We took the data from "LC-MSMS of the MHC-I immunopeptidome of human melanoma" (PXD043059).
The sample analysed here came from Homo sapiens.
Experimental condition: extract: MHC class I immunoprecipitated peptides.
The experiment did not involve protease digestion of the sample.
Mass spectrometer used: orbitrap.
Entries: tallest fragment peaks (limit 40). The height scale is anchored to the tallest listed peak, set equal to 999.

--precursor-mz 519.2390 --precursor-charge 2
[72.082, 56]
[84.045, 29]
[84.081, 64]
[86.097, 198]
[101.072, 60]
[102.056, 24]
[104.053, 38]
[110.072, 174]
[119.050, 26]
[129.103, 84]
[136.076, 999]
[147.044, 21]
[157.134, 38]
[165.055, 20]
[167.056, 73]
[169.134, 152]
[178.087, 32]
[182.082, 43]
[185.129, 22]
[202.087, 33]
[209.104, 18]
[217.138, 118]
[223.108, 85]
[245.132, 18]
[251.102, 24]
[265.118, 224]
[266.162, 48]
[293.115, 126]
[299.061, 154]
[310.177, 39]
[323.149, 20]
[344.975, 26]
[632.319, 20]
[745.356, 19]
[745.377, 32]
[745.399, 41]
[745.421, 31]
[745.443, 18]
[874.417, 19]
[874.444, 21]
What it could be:
1. LMQTGTHSY 75%
Measured neutral mass: 1036.463 Da
Explained peaks: immonium Q-17 at 84.045, immonium L/I at 86.097, immonium Q at 101.072, immonium M at 104.053, immonium H at 110.072, immonium Y at 136.076, y1 at 182.082, a2 at 217.138, b2 at 245.132, y2-18 at 251.102, b6 at 632.319